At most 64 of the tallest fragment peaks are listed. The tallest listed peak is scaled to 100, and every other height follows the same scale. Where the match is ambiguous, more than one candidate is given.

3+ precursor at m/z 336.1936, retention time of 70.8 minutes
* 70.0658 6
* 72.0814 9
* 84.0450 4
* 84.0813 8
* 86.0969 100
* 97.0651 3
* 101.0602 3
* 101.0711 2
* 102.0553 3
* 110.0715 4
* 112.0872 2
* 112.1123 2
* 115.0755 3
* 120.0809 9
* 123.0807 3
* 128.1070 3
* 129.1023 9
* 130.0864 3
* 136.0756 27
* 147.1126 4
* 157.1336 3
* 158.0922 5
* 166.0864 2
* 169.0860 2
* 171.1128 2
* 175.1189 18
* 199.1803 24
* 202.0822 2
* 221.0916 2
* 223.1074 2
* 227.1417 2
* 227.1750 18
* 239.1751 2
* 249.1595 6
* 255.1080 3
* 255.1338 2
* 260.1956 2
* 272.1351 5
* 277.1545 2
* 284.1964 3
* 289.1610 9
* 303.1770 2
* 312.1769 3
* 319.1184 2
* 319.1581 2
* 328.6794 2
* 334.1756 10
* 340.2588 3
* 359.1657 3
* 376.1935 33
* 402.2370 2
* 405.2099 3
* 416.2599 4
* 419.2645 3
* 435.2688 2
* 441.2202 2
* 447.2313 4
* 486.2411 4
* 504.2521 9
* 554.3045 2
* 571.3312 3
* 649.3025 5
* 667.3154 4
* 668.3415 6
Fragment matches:
175.1189  y1
289.1610  y2
376.1935  y3
447.2313  y4
504.2521  y5
667.3154  y6
227.1750  b2
340.2588  b3
158.0922  y1-NH3
272.1351  y2-NH3
359.1657  y3-NH3
486.2411  y5-H2O
649.3025  y6-H2O
199.1803  a2
202.0822  internal SN
221.0916  internal YG
249.1595  internal IY-CO
277.1545  internal IY
334.1756  internal IYG
405.2099  internal IYGA
86.0969  Imm-L/I
112.0872  Imm-R-NH3
136.0756  Imm-Y
Likeliest peptide: LLIYGASNR (prob. 99%)
Mods: none; Calculated mass: 1005.5607 Da; Matched intensity: 68%; Precursor neutral mass: 1005.559 Da

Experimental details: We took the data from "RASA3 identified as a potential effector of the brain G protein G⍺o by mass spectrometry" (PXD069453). organism=Mus musculus. Recorded for this sample: material: whole brain lysate immunoprecipitate; treatment: control IgG IP; extract: gel plug in-gel tryptic digest. Protease used: trypsin. What were the spectra measured on? Q Exactive Plus.